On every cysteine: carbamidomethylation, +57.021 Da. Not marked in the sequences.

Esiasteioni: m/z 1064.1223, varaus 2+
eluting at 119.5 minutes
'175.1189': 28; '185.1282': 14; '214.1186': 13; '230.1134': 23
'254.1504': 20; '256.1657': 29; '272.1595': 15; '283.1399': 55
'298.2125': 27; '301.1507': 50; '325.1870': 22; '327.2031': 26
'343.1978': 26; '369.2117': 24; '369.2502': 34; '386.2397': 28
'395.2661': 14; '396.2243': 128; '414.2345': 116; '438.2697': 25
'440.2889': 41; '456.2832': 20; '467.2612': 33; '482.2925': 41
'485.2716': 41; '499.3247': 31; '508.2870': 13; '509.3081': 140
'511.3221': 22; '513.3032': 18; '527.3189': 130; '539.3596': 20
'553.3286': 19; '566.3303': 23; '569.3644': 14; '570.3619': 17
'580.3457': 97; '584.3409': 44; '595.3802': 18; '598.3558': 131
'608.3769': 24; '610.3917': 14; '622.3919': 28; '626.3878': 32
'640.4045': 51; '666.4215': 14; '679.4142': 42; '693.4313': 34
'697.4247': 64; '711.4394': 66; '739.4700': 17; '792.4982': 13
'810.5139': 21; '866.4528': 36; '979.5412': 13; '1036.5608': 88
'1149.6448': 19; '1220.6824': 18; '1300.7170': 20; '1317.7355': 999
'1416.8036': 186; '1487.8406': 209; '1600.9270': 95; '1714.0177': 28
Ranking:
#1 LSAAALLAVPAIGIGGLMAYVR (very strong)
Elemental formula: C98H167N25O25S
Calculated mass: 2126.2286 Da
Error: +0.7 ppm
Bond coverage: 14 of 21
Protein match: Cytochrome c (MXAN_6078, Q1CZG0)
Position in protein: 16-37
Protein's organism: Myxococcus xanthus
Neutral mass: 2126.230 Da
Order not shown by the fragments: L1-A3, G15-M18, A19-V21
Fragment matches: 175.1189 (y1+), 508.2870 (y4+), 866.4528 (y8+), 979.5412 (y9+), 1036.5608 (y10+), 1149.6448 (y11+), 1220.6824 (y12+), 1317.7355 (y13+), 1416.8036 (y14+), 1487.8406 (y15+), 1600.9270 (y16+), 1714.0177 (y17+), 272.1595 (b3+), 343.1978 (b4+), 414.2345 (b5+), 527.3189 (b6+), 640.4045 (b7+), 711.4394 (b8+), 810.5139 (b9+), 1300.7170 (y13-NH3+), 254.1504 (b3-H2O+), 325.1870 (b4-H2O+), 396.2243 (b5-H2O+), 509.3081 (b6-H2O+), 622.3919 (b7-H2O+), 693.4313 (b8-H2O+), 792.4982 (b9-H2O+), 386.2397 (a5+), 499.3247 (a6+), 185.1282 (internal-AL), 214.1186 (internal-AAA), 230.1134 (internal-SAA), 256.1657 (internal-AAL), 298.2125 (internal-ALL), 301.1507 (internal-SAAA), 327.2031 (internal-AAAL), 369.2502 (internal-AALL)

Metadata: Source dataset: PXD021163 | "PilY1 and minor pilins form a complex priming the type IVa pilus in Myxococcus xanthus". Taxon: Myxococcus xanthus DK 1622. The sample: strain: DK1622 derivative. Peptides were generated by digestion with trypsin. MS instrument: Q Exactive.